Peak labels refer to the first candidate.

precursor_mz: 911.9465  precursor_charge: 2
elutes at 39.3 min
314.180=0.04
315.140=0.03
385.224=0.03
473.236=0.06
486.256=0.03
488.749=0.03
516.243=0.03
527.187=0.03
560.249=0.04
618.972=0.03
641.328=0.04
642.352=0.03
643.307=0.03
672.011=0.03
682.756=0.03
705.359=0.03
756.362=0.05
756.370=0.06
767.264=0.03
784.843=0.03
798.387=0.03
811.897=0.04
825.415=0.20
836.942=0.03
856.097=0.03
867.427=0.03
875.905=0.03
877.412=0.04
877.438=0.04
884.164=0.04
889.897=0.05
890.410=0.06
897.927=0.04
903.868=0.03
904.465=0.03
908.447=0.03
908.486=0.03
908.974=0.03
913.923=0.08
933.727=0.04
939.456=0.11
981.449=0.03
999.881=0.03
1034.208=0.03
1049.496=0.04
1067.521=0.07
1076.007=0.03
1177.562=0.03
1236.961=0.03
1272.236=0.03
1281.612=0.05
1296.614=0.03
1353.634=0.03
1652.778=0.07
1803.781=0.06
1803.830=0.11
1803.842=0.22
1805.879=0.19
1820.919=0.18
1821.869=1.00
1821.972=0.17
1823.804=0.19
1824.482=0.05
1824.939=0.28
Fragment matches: 473.236 is y3 | 641.328 is y5 | 756.370 is b6 | 825.415 is y7 | 939.456 is y8 | 981.449 is b8-17 | 1049.496 is y9-18 | 1067.521 is y9
Shortlist:
1) LDWQNVQNPSPAYYK - 90%
Elemental formula: C84H119N21O25 | Bond coverage: 5 of 14 | Protein: TonB-dependent receptor (D1631_02180, A0A3M7TD79) | Location: 380-394 | Residues whose order the peaks leave open: L1-V6, P9-S10, P11-A12, Y13-K15

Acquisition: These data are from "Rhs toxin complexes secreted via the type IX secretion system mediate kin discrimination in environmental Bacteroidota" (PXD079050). The analysed material came from Chryseobacterium nematophagum. Sample conditions: material: culture supernatant (secreted proteins); time: overnight culture; extract: TCA precipitation. For digestion, trypsin was used. Instrument of acquisition: timsTOF HT.